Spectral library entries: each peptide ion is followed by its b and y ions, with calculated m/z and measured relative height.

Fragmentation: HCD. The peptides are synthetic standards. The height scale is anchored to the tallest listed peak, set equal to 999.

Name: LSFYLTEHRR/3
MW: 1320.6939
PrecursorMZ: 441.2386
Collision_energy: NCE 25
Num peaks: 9
175.119 30 y1
201.123 90 b2
234.643 10 y3++
349.688 20 y5++
406.230 90 y6++
468.279 20 y3
487.762 220 y7++
561.296 779 y8++
604.812 999 y9++

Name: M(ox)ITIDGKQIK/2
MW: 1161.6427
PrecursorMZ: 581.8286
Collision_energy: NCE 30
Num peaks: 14
147.113 330 y1
260.197 110 y2
261.127 380 b2
362.174 240 b3
388.255 70 y3
451.769 160 y8++
573.372 170 y5
590.285 30 b5
688.399 380 y6
775.402 30 b7
801.483 320 y7
902.531 999 y8
1015.615 70 y9
1016.544 50 b9

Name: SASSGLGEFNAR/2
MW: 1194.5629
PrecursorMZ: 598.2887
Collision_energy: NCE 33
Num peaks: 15
159.076 340 b2
175.119 70 y1
246.108 90 b3
246.156 40 y2
360.199 70 y3
390.162 30 b5
403.711 20 y7++
503.246 20 b6
507.267 230 y4
636.310 130 y5
693.331 999 y6
806.416 200 y7
863.437 370 y8
950.469 230 y9
1037.501 220 y10

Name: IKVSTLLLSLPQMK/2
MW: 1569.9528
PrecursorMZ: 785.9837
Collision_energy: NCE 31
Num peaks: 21
147.113 170 y1
242.186 390 b2
278.153 110 y2
341.255 260 b3
406.212 20 y3
428.287 40 b4
503.265 999 y4
529.334 110 b5
616.349 190 y5
642.419 130 b6
703.381 420 y6
729.442 220 y13++
755.503 160 b7
816.465 340 y7
929.549 380 y8
955.619 90 b9
1042.633 160 y9
1068.703 60 b10
1143.681 150 y10
1230.713 460 y11
1329.781 490 y12